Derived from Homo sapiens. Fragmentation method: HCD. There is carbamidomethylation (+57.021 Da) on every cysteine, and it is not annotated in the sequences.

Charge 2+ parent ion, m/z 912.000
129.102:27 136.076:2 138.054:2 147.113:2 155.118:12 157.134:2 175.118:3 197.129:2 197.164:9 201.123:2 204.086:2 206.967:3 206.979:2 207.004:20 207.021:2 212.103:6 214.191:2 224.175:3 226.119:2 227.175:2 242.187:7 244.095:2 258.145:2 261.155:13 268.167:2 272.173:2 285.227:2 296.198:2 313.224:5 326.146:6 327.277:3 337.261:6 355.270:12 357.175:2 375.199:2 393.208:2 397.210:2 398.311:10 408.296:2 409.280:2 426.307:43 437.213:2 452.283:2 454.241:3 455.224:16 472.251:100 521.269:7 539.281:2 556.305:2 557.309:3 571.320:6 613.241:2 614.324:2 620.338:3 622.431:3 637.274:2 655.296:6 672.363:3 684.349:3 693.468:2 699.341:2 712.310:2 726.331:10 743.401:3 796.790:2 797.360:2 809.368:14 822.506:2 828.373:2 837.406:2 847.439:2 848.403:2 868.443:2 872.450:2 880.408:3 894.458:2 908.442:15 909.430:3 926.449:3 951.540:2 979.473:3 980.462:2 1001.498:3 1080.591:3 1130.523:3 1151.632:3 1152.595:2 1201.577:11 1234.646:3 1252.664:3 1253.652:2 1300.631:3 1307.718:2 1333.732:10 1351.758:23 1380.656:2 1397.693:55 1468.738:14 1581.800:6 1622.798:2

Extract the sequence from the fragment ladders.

Converting the precursor at m/z 912.000 (2+) to neutral mass gives 1821.985 Da.

Start at 19.018 (water plus a proton) and follow the y series from the C-terminus:
y1 147.113: +128.095 = K
y2 261.155: +114.042 = N
y3 375.199: +114.044 = N
y4 472.251: +97.052 = P
y5 571.320: +99.069 = V
y6 672.363: +101.043 = T
y7 743.401: +71.038 = A
y8 872.450: +129.049 = E
y9 1001.498: +129.048 = E
y10 1130.523: +129.025 = E
y11 1201.577: +71.054 = A
y12 1300.631: +99.054 = V
y13 1397.693: +97.062 = P
y14 1468.738: +71.045 = A
From the last y ion to the whole peptide (MH+): 354.25 = a gap that this step does not resolve

The b ions, taken from the N-terminus, build up from a proton (1.007):
b2 242.187: +241.180 = a gap that may be K + L/I (this step gives no order)
b3 355.270: +113.083 = L/I
b4 426.307: +71.037 = A
b6 622.431: +196.124 = a gap that may be P + V (this step gives no order)
b7 693.468: +71.037 = A
b8 822.506: +129.038 = E
b9 951.540: +129.034 = E
b10 1080.591: +129.051 = E
b11 1151.632: +71.041 = A
b12 1252.664: +101.032 = T

So far the sequence reads (241.180 Da)LAPVAEEEATVPNNK, with masses in place of the unread parts. Leu and Ile weigh the same, so both are written L.

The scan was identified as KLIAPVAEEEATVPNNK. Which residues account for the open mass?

KL accounts for the 241.180 gap (calc. 241.179).
The peptide's calculated mass is 1821.984 Da.

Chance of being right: 99%
Interpreted peaks: 472.251 y4; 1397.693 y13; 426.307 b4; 129.102 y1-H2O; 1351.758 b13; 455.224 y4-NH3; 1468.738 y14; 261.155 y2; 355.270 b3; 1201.577 y11; 1333.732 b13-H2O; 398.311 a4; 242.187 b2; 337.261 b3-H2O; 1581.800 y15; 326.146 int PNN; 655.296 int PVAEEE; 571.320 y5; 212.103 int PN; 224.175 b2-H2O; 743.401 y7; 1252.664 b12; 1080.591 b10; 1001.498 y9; 1234.646 b12-H2O; 454.241 y4-H2O; 327.277 a3; 622.431 b6; 672.363 y6; 1130.523 y10; 1300.631 y12; 1151.632 b11; 268.167 int APV; 397.210 int PVAE; 214.191 a2; 1380.656 y13-NH3; 375.199 y3; 872.450 y8; 822.506 b8; 147.113 y1; 408.296 b4-H2O; 699.341 y13++; 197.129 int PV; 227.175 int LI; 201.123 int TV; 693.468 b7; 951.540 b9; 409.280 b4-NH3